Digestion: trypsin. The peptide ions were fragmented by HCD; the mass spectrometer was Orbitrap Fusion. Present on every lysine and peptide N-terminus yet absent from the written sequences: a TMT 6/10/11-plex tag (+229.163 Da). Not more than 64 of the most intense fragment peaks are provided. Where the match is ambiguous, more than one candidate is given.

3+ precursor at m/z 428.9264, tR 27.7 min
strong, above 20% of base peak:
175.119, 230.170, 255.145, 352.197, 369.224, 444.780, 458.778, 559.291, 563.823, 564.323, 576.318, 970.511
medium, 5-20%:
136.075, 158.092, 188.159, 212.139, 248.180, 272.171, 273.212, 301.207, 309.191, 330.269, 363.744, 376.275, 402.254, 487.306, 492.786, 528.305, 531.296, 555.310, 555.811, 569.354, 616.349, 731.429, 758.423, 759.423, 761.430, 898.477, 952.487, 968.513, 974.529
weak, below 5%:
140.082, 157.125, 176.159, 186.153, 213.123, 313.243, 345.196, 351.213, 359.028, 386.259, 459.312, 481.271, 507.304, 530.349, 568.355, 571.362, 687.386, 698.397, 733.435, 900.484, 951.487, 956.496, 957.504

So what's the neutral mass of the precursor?
By the relation M = (m/z − 1.00728) × 3, M is 1283.757 Da.

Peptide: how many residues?
It has 7 residues.

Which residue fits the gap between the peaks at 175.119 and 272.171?
The interval measures 97.052 and matches proline (P), residue mass 97.053.

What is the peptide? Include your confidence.
1) AEEKPPR - confident

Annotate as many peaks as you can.
- intact tag, 230.170
- b4++, 458.778
- y1, 175.119
- y3-NH3, 352.197
- b3, 559.291
- y3, 369.224
- y2-NH3, 255.145
- y4++, 363.744
- b1, 301.207
- a3, 531.296
- a1, 273.212
- y6++, 492.786
- a2, 402.254
- y2, 272.171
- y1-NH3, 158.092
- internal-EEK, 616.349
- b5++, 507.304
- y3-H2O, 351.213

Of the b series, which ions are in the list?
b1, b3, b4 and b5.

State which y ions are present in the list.
y1, y2, y3, y4 and y6.

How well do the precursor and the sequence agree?
Against the calculated m/z of 428.9274, the error is -2.3 ppm.

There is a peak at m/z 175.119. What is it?
m/z 175.119 is identified as y1, representing the last residue (R), charge 1+.